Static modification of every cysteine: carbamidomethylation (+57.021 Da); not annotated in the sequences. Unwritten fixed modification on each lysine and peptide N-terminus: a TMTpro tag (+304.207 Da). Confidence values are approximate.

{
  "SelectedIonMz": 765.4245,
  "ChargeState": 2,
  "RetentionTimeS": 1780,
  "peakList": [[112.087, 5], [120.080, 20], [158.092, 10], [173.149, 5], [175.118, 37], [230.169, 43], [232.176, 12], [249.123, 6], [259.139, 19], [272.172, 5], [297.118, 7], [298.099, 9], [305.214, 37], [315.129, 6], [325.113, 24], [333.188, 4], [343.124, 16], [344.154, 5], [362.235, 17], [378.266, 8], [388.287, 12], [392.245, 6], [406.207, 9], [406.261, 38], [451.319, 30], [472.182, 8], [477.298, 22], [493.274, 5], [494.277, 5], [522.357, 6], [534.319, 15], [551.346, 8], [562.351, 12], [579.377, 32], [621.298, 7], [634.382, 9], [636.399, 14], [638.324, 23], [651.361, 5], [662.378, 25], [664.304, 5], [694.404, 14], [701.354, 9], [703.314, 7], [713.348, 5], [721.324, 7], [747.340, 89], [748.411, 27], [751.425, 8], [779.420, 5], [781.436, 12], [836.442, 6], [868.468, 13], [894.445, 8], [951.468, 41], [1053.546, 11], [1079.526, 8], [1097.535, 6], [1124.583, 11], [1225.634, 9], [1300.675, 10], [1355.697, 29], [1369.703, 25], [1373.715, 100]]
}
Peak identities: y1 +K = 451.319, y2 +Q = 579.377, y3 +D = 694.404, y4 +S = 781.436, y5 +S = 868.468, y7 +GQ = 1053.546, y8 +A = 1124.583, b1 +T = 406.261, b2 +A = 477.298, b3 +G = 534.319, b4 +Q = 662.378, b6 +SS = 836.442, b7 +D = 951.468, b8 +Q = 1079.526, y2-NH3 = 562.351, a1 = 378.266, a4 = 634.382, int AGQS = 344.154, intact tag = 305.214
Interpretation: TAGQSSDQK (prob. 99%)
Elemental formula: C51[13C]14H110N14[15N]4O23
Calculated mass: 1528.8342 Da
Taxon: Mus musculus
Precursor neutral mass: 1528.834 Da

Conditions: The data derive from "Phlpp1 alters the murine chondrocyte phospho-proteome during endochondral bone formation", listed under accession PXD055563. The analysed material came from Mus musculus. Conditions of this sample: material: chondrocytes; extract: total protein (unenriched); fraction: 12. Proteolysis: trypsin. MS used: Orbitrap Fusion Lumos.